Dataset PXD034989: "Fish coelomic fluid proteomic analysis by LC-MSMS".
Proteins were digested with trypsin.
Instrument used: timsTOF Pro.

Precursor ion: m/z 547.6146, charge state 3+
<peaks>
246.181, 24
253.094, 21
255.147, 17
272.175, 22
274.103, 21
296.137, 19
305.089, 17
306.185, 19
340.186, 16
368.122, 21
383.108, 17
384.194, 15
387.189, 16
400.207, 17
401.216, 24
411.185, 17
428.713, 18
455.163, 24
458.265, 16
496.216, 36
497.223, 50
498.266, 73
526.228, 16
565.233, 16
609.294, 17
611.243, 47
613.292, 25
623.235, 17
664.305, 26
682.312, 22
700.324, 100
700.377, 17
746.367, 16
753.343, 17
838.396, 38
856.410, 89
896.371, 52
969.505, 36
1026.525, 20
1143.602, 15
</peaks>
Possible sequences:
  WITVDGLGVSDHDVK - high
Modifications: none | Calculated mass: 1639.8206 Da | Share of listed intensity explained: 50% | Backbone bonds with an ion: 9 of 14 | Measured neutral mass: 1639.822 Da | Order not fixed by the main ion series: W1-T3, V4-D5, H12-D13, V14-K15
Peak labels:
<peaks>
246.181, 24 = y2
253.094, 21 = int DH
255.147, 17 = unknown
272.175, 22 = a2
274.103, 21 = unknown
296.137, 19 = unknown
305.089, 17 = unknown
306.185, 19 = unknown
340.186, 16 = unknown
368.122, 21 = int DHD
383.108, 17 = unknown
384.194, 15 = unknown
387.189, 16 = unknown
400.207, 17 = y7^2
401.216, 24 = b3
411.185, 17 = unknown
428.713, 18 = y8^2
455.163, 24 = unknown
458.265, 16 = unknown
496.216, 36 = unknown
497.223, 50 = unknown
498.266, 73 = y4
526.228, 16 = unknown
565.233, 16 = unknown
609.294, 17 = unknown
611.243, 47 = unknown
613.292, 25 = y5
623.235, 17 = unknown
664.305, 26 = unknown
682.312, 22 = y6-H2O
700.324, 100 = y6
700.377, 17 = unknown
746.367, 16 = unknown
753.343, 17 = unknown
838.396, 38 = y8-H2O
856.410, 89 = y8
896.371, 52 = unknown
969.505, 36 = y9
1026.525, 20 = y10
1143.602, 15 = unknown
</peaks>